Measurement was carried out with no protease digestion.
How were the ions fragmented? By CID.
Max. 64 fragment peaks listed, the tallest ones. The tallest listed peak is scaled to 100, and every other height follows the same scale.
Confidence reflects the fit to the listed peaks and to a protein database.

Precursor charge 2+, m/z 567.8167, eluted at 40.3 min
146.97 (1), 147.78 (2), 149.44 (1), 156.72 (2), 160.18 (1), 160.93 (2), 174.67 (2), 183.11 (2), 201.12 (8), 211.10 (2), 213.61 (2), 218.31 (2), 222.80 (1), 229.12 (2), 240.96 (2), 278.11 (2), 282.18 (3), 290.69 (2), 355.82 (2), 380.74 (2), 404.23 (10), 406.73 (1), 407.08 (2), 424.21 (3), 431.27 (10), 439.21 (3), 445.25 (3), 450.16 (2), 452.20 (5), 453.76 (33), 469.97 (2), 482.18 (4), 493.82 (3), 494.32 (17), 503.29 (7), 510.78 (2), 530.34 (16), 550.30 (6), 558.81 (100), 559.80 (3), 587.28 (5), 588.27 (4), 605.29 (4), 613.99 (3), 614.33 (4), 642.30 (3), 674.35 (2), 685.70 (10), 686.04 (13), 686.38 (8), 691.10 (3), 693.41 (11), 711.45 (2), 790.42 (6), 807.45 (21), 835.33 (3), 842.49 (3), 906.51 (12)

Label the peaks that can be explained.
201.12 a2; 211.10 b2-H2O; 229.12 b2; 404.23 y6++; 424.21 b4-H2O; 431.27 y3; 445.25 y7-NH3++; 453.76 y7++; 503.29 y8++; 530.34 y4; 558.81 precursor-H2O++; 587.28 b5-H2O; 588.27 b5-NH3; 605.29 b5; 693.41 y5; 790.42 y6-NH3; 807.45 y6; 906.51 y7

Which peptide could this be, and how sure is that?
EVVNYVQKR, almost certain

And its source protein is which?
RecQ-mediated genome instability protein 1 (RMI1, Q9H9A7), residues 446 to 454.